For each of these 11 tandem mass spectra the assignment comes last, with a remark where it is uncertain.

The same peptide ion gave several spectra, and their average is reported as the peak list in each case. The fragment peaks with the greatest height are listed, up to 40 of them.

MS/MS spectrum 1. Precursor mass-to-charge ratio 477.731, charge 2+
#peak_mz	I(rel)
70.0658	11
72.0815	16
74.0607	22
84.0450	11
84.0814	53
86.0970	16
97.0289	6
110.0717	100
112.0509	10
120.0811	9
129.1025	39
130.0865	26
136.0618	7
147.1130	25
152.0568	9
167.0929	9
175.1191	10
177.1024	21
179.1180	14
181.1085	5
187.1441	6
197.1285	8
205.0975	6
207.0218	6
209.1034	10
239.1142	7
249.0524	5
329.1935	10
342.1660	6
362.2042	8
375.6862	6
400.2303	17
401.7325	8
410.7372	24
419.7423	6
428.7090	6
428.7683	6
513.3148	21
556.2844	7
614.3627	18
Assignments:
| m/z | ion |
|---|---|
| 84.0450 | imm(Q-NH3) |
| 84.0814 | imm(K-NH3) |
| 110.0717 | imm(H) |
| 120.0811 | imm(F) |
| 129.1025 | y1-H2O |
| 130.0865 | y1-NH3 |
| 147.1130 | y1 |
| 177.1024 | a2 |
| 205.0975 | b2 |
| 362.2042 | y3 |
| 375.6862 | y7++ |
| 556.2844 | y5 |
Interpretation: GFGHGHSQK - 99%
Share of listed intensity explained: 51% | Protein's organism: Escherichia coli

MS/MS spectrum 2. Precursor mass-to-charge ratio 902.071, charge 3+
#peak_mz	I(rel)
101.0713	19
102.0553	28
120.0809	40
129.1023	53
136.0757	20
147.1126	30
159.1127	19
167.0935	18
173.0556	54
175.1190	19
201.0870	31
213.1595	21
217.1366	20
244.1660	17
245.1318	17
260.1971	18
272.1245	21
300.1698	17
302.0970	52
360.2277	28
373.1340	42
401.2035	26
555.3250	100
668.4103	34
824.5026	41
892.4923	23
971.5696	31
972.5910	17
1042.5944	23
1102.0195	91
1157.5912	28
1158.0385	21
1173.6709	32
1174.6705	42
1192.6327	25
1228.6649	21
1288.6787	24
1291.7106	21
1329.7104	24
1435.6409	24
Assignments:
| m/z | ion |
|---|---|
| 101.0713 | imm(Q) |
| 102.0553 | imm(E) |
| 120.0809 | imm(F) |
| 129.1023 | y1-H2O |
| 136.0757 | imm(Y) |
| 147.1126 | y1 |
| 173.0556 | b2 |
| 260.1971 | y2 |
| 300.1698 | y5-H2O++ |
| 302.0970 | b3 |
| 373.1340 | b4 |
| 1435.6409 | y11 |
Interpretation: GDEAQPN[+0.9840]EEGLKFYDDMFDELLK - 85%
Share of listed intensity explained: 32% | Protein's organism: Escherichia coli

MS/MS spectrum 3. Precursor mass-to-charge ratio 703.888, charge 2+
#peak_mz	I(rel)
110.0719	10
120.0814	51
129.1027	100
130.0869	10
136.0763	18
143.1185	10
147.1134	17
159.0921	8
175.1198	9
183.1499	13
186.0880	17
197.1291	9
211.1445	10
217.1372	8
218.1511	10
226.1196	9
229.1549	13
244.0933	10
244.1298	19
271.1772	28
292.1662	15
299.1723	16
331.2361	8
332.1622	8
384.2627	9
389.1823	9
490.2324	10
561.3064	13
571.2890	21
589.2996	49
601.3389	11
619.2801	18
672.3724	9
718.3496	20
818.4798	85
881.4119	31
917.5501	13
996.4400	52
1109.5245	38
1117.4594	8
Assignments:
| m/z | ion |
|---|---|
| 129.1027 | y1-H2O |
| 130.0869 | y1-NH3 |
| 136.0763 | imm(Y) |
| 147.1134 | y1 |
| 218.1511 | y2 |
| 331.2361 | y3 |
| 389.1823 | internal PYGA |
| 490.2324 | b4 |
| 561.3064 | a5 |
| 571.2890 | b5-H2O |
| 589.2996 | b5 |
| 601.3389 | internal PYGAVL |
| 818.4798 | y8 |
| 917.5501 | y9 |
Interpretation: E[-18.0106]SYKVPYGAVLAK - 90%
Share of listed intensity explained: 46% | Protein's organism: Escherichia coli

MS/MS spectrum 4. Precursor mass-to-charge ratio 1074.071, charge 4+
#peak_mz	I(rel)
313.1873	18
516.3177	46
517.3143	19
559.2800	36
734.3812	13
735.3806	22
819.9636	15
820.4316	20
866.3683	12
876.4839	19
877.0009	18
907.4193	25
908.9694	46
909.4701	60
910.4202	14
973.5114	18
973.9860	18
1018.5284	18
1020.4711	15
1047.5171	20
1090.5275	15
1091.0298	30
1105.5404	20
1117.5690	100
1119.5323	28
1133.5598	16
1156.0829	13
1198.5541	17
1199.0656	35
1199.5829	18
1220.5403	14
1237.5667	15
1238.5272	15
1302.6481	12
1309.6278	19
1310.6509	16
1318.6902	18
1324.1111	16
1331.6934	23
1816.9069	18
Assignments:
| m/z | ion |
|---|---|
| 313.1873 | internal QAL |
| 559.2800 | y10++ |
| 735.3806 | y6 |
| 819.9636 | b16++ |
| 876.4839 | b17++ |
| 907.4193 | y8 |
| 1020.4711 | y9 |
| 1117.5690 | y10 |
| 1318.6902 | y37+++ |
| 1331.6934 | y12 |
Interpretation: GGKPPVNHVNIVVQQALPVTLNEQGEGSVTLPIGDFNGELR - 60%

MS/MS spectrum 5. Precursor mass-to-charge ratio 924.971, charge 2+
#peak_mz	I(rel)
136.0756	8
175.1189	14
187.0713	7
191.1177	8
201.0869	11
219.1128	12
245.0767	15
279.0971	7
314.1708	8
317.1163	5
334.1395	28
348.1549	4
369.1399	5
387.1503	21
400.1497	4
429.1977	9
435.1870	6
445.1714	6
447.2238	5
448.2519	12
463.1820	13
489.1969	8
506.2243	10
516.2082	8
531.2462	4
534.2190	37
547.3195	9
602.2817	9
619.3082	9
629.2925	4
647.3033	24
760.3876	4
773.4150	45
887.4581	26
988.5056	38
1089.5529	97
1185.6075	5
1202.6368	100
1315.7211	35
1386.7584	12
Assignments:
| m/z | ion |
|---|---|
| 175.1189 | y1 |
| 187.0713 | internal AD |
| 191.1177 | a2 |
| 201.0869 | internal EA |
| 219.1128 | b2 |
| 245.0767 | internal DE |
| 314.1708 | internal EAI |
| 334.1395 | b3 |
| 387.1503 | internal ADEA |
| 429.1977 | internal DEAI |
| 435.1870 | a4 |
| 445.1714 | b4-H2O |
| 448.2519 | y4 |
| 463.1820 | b4 |
| 506.2243 | a5 |
| 516.2082 | b5-H2O |
| 534.2190 | b5 |
| 547.3195 | y5 |
| 619.3082 | a6 |
| 629.2925 | b6-H2O |
| 647.3033 | b6 |
| 760.3876 | b7 |
| 773.4150 | y7 |
| 887.4581 | y8 |
| 988.5056 | y9 |
| 1089.5529 | y10 |
| 1185.6075 | y11-NH3 |
| 1202.6368 | y11 |
| 1315.7211 | y12 |
| 1386.7584 | y13 |
Interpretation: FADEAIITTNPEVSSVR - 99%
Share of listed intensity explained: 92% | Protein's organism: Escherichia coli

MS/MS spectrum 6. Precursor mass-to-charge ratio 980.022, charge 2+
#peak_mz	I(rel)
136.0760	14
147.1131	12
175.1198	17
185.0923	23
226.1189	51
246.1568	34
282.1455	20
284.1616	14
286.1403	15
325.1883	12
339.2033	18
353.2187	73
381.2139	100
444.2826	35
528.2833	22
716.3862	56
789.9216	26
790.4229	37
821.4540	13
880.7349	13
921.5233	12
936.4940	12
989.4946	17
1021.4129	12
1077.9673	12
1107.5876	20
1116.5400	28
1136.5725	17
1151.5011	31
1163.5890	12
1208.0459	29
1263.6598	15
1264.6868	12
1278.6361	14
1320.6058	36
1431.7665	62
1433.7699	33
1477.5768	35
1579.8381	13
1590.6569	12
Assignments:
| m/z | ion |
|---|---|
| 136.0760 | imm(Y) |
| 147.1131 | y1 |
| 226.1189 | internal PAG |
| 282.1455 | b3 |
| 286.1403 | internal VAD |
| 325.1883 | internal PAGV |
| 353.2187 | a4 |
| 381.2139 | b4 |
| 444.2826 | y4 |
| 528.2833 | b5 |
| 716.3862 | y13++ |
| 789.9216 | y14++ |
| 790.4229 | y14++ M+1 |
| 921.5233 | y7 |
| 1107.5876 | y9 |
| 1431.7665 | y13 |
Interpretation: E[-18.0106]VAVFPAGVADKYWPTVK - 90%
Share of listed intensity explained: 55% | Protein's organism: Escherichia coli

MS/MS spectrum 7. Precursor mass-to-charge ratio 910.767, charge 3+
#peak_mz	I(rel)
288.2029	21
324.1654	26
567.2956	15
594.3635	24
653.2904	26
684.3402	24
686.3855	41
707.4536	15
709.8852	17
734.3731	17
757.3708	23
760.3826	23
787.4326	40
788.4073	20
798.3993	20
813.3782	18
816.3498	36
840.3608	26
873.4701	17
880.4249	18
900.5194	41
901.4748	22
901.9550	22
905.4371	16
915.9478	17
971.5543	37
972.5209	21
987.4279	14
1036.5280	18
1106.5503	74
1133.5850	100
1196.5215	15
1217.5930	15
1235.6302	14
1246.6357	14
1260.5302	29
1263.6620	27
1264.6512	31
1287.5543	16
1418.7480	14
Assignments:
| m/z | ion |
|---|---|
| 813.3782 | b16-NH3++ |
| 840.3608 | y7 |
| 987.4279 | y8 |
| 1196.5215 | y11-CH4SO |
| 1260.5302 | y11 |
Interpretation: GDILGLHN[+0.9840]HGTIQIGDTFTQGEM[+15.9949]MK - 30% / GDILGLHN[+0.9840]HGTIQIGDTFTQGEMM[+15.9949]K - 30%
These differ only in where the modification sits.

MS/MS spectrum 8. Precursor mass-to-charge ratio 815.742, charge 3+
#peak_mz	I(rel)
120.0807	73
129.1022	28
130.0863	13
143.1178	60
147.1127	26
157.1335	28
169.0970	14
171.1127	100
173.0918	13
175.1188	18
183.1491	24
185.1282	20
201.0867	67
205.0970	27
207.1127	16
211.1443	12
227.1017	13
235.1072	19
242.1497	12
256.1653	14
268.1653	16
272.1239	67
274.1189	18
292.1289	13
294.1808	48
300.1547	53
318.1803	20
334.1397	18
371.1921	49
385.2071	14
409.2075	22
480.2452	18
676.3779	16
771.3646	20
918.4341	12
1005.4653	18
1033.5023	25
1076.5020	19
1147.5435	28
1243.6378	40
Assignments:
| m/z | ion |
|---|---|
| 120.0807 | imm(F) |
| 175.1188 | y1 |
| 272.1239 | b3 |
| 409.2075 | y3 |
| 676.3779 | y6 |
| 1005.4653 | y18-NH3++ |
Interpretation: GDVFTIEHVDVMPESLPAVFSR - 60%

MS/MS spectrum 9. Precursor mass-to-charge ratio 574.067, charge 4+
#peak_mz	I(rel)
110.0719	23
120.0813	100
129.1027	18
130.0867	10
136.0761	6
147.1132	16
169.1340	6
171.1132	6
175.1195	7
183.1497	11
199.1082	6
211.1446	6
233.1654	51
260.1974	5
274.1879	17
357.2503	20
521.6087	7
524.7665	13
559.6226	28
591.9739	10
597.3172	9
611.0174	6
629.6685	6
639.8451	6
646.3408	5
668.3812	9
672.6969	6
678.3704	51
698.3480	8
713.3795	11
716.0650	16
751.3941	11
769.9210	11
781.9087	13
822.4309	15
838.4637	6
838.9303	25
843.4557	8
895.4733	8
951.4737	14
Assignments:
| m/z | ion |
|---|---|
| 110.0719 | imm(H) |
| 120.0813 | imm(F) |
| 129.1027 | y1-H2O |
| 130.0867 | y1-NH3 |
| 147.1132 | y1 |
| 183.1497 | internal PL-CO |
| 211.1446 | internal PL |
| 233.1654 | a2 |
| 260.1974 | y2 |
| 357.2503 | y3 |
| 611.0174 | y15+++ |
| 646.3408 | b16+++ |
| 668.3812 | y11++ |
| 678.3704 | y17+++ |
| 716.0650 | y18+++ |
| 769.9210 | b13++ |
| 843.4557 | b14++ |
Interpretation: FISDRPLEVRPVEFHNPLK - 99%
Share of listed intensity explained: 60%

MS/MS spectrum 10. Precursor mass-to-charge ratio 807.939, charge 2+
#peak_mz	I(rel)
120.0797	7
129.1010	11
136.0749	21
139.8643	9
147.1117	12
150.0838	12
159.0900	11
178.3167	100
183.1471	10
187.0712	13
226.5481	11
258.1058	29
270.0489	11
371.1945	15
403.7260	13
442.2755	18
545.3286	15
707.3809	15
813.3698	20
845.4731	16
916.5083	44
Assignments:
| m/z | ion |
|---|---|
| 129.1010 | y1-H2O |
| 147.1117 | y1 |
| 187.0712 | b2 |
| 258.1058 | b3 |
| 371.1945 | b4 |
| 545.3286 | y5 |
| 845.4731 | y8 |
| 916.5083 | y9 |
Interpretation: GEALTNIAATQIGDIK - 90%
Share of listed intensity explained: 38% | Protein's organism: Escherichia coli

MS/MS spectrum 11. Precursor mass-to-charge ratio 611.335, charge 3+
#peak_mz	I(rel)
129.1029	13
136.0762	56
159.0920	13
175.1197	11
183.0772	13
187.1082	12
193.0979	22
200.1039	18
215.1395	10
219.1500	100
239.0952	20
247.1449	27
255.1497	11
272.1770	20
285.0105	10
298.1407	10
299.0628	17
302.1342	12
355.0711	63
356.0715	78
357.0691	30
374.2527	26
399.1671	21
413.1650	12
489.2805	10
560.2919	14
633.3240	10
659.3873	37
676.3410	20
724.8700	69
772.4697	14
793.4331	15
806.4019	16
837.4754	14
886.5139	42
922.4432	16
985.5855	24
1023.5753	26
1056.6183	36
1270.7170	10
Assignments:
| m/z | ion |
|---|---|
| 129.1029 | y1-H2O |
| 219.1500 | a2 |
| 247.1449 | b2 |
| 302.1342 | internal SVD |
| 374.2527 | y3 |
| 489.2805 | y4 |
| 659.3873 | y6 |
| 772.4697 | y7 |
| 793.4331 | y15++ |
| 886.5139 | y8 |
| 985.5855 | y9 |
| 1056.6183 | y10 |
| 1270.7170 | y12 |
Interpretation: FVESVDVAVNLGIDARK - 99%
Share of listed intensity explained: 37% | Protein's organism: Escherichia coli

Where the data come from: Species: Escherichia coli. Peptides were fragmented with HCD.